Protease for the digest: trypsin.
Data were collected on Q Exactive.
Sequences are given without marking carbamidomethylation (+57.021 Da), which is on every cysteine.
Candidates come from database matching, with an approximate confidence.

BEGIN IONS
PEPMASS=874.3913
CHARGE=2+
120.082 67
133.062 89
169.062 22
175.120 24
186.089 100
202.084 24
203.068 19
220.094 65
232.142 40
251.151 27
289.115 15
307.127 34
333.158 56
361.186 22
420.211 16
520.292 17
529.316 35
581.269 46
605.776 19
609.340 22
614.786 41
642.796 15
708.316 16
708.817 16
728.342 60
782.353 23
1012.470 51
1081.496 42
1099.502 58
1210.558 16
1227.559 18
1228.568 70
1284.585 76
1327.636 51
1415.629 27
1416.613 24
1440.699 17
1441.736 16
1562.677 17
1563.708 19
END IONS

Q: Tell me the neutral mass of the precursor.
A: By the relation M = (m/z − 1.00728) × 2, M is 1746.768 Da.

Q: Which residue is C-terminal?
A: Arginine [R].

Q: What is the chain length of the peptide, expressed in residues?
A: 15 amino acid residues.

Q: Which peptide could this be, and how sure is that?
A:
1) GQFMGQSHFFGYEGR (very strong, 99%)

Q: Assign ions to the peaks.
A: 120.082 = Imm-F; 169.062 = b2-NH3+; 175.120 = y1+; 186.089 = b2+; 232.142 = y2+; 333.158 = b3+; 361.186 = y3+; 581.269 = y5+; 605.776 = y10-NH3++; 642.796 = y11++; 708.316 = y12++; 708.817 = y12++ 13C; 728.342 = y6+; 1012.470 = y8+; 1081.496 = y9-H2O+; 1099.502 = y9+; 1227.559 = y10+; 1284.585 = y11+; 1415.629 = y12+

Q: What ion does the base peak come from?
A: m/z 186.089: b2+, the first 2 residues (GQ), charge 1+.

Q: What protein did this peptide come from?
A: Pyrophosphate--fructose 6-phosphate 1-phosphotransferase subunit beta 1 (PFP-BETA1, Q8W4M5), residues 429 to 443 (other genes whose proteins hold it: 1).

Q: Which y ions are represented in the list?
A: y1, y2, y3, y5, y6, y8, y9, y10, y11 and y12.